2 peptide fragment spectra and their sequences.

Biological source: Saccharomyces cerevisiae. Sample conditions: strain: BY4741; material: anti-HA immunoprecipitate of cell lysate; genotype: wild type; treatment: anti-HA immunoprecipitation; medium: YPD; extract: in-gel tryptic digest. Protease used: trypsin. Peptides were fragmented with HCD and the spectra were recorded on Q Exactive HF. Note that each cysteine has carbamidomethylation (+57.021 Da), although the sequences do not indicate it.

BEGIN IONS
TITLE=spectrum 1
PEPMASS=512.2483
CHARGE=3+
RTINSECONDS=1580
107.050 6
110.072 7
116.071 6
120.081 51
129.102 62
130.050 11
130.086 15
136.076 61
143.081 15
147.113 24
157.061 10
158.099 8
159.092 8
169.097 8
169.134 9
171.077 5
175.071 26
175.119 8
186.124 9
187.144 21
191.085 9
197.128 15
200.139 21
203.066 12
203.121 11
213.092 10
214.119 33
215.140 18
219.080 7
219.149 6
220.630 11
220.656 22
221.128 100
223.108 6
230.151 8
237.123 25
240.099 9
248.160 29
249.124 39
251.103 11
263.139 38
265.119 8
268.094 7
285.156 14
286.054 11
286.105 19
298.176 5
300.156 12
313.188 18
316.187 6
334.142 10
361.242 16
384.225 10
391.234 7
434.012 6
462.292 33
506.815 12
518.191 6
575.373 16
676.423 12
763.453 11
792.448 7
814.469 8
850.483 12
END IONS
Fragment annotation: 147.113 [y1 +K], 248.160 [y2 +T], 361.242 [y3 +L], 462.292 [y4 +T], 575.373 [y5 +L], 676.423 [y6 +T], 763.453 [y7 +S], 850.483 [y8 +S], 203.066 [b2 +DS], 129.102 [y1-H2O], 130.086 [y1-NH3], 230.151 [y2-H2O], 116.071 [y2-NH3²⁺], 286.105 [b3-H2O], 175.071 [a2], 298.176 [internal-TLT-H2O], 316.187 [internal-TLT], 136.076 [imm(Y)]
Call: DSTYSMSSTLTLTK
Certainty: 99%
Formula: C64H107N15O26S | Monoisotopic mass: 1533.7232 Da

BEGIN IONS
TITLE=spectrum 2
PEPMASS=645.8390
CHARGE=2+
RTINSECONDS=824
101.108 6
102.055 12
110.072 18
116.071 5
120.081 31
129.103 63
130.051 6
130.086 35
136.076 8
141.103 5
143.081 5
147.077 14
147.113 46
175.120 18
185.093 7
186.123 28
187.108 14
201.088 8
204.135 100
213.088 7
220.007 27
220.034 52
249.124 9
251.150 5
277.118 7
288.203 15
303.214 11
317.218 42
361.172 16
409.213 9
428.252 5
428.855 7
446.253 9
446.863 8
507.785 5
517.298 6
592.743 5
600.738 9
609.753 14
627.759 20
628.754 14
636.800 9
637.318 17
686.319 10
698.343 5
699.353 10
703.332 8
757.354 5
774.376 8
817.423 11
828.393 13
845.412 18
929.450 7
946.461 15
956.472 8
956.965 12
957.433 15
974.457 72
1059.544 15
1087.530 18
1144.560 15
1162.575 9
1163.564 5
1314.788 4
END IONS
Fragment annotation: 147.113 [y1 +K], 204.135 [y2 +G], 317.218 [y3 +L], 1162.575 [y12], 186.123 [b2 +KG], 974.457 [b10], 1087.530 [b11 +L], 1144.560 [b12 +G], 129.103 [y1-H2O], 130.086 [y1-NH3], 187.108 [y2-NH3], 957.433 [b10-NH3], 101.108 [a1], 946.461 [a10], 1059.544 [a11], 637.318 [precursor-NH3²⁺]
Call: KGGLLADDM(ox)GLGK
Certainty: 90%
Formula: C54H95N15O19S | Monoisotopic mass: 1289.6649 Da | Source protein: ATP-dependent helicase ULS1 (ULS1, Q08562)